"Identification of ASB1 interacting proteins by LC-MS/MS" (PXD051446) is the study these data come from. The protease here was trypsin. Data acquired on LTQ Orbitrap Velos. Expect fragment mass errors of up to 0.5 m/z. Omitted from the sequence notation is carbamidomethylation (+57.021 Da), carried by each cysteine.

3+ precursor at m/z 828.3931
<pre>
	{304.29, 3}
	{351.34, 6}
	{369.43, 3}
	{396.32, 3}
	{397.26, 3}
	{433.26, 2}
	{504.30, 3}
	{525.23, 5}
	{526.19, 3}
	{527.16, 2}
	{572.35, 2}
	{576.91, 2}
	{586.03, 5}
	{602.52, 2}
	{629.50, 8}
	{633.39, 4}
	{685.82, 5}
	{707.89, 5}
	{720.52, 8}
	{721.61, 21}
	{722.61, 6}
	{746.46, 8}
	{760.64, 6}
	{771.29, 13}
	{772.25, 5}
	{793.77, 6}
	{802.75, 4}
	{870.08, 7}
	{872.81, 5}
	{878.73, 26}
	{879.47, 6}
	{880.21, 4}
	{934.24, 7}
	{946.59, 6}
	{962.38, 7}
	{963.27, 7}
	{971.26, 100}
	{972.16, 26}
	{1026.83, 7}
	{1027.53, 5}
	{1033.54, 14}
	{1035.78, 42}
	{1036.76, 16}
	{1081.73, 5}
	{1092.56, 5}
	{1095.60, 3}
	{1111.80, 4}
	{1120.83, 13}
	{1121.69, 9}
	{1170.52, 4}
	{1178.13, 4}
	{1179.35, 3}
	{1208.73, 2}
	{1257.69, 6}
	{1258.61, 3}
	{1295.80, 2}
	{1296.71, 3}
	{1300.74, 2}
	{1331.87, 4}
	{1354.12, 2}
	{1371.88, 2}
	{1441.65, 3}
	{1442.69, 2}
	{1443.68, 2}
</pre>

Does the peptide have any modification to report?
None to report.

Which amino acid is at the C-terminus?
The residue is arginine (R).

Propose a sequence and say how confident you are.
QDGLEGQSQVALSHSEALEAEER (confident, 99%)

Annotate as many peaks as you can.
304.29 y2+
396.32 b4-H2O+
433.26 y3+
504.30 y4+
525.23 b5-H2O+
629.50 y11++
633.39 y5+
685.82 y12++
721.61 y13++
746.46 y6+
771.29 y14++
878.73 y16++
946.59 y8+
971.26 y18++
1033.54 y9+
1035.78 y19++
1095.60 b11-H2O+
1120.83 y21++
1170.52 y10+
1178.13 y22++
1257.69 y11+
1258.61 y11+ isotope
1441.65 y13+
1442.69 y13+ isotope

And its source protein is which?
Centrosomal protein of 72 kDa (Cep72, Q9D3R3), residues 368 to 390.

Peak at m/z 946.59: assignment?
mz=946.59; ion=y8+; description=the last 8 residues (EALEAEER), charge 1+

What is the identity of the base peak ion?
The signal at m/z 971.26 corresponds to y18++, namely the last 18 residues (GQSQVALSHSEALEAEER), charge 2+.